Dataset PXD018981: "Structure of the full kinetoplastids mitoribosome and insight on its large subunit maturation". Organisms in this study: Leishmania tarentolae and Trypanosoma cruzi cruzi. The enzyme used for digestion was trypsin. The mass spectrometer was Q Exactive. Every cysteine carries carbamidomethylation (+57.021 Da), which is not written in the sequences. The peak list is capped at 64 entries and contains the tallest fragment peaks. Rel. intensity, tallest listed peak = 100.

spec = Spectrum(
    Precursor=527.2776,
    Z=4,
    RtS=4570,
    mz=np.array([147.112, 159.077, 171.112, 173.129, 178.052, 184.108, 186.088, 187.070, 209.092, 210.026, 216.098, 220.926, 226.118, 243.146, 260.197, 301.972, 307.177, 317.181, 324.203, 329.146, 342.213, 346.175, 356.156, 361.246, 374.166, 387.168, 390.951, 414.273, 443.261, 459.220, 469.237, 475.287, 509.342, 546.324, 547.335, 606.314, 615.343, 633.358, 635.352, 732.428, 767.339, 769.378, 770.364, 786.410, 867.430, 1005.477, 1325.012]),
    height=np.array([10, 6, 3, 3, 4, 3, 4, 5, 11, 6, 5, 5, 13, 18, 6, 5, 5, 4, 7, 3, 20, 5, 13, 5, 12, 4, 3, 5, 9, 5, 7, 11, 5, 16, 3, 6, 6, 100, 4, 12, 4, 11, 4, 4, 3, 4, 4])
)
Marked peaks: y1+ = 147.112; y2+ = 260.197; y3+ = 361.246; y4+ = 475.287; y5+ = 546.324; y6+ = 633.358; y6++ = 317.181; y7+ = 732.428; b2+ = 243.146; b3+ = 342.213; b4+ = 443.261; b6+ = 769.378; y6-H2O+ = 615.343; b2-NH3+ = 226.118; b3-H2O+ = 324.203; b8-NH3++ = 469.237; internal SA = 159.077; internal AN = 186.088; internal GE = 187.070; internal NT = 216.098; internal SANT = 374.166
Shortlist:
- NKVTYYKGEGSFVSANTIK [0.99]
PTMs: none | Monoisotopic mass: 2105.0793 Da | Error: +0.9 ppm | Bond coverage: 11 of 18 | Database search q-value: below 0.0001 | Organism: Leishmania tarentolae | Observed mass: 2105.081 Da | Order taken from the database: N1-K2, K7-F12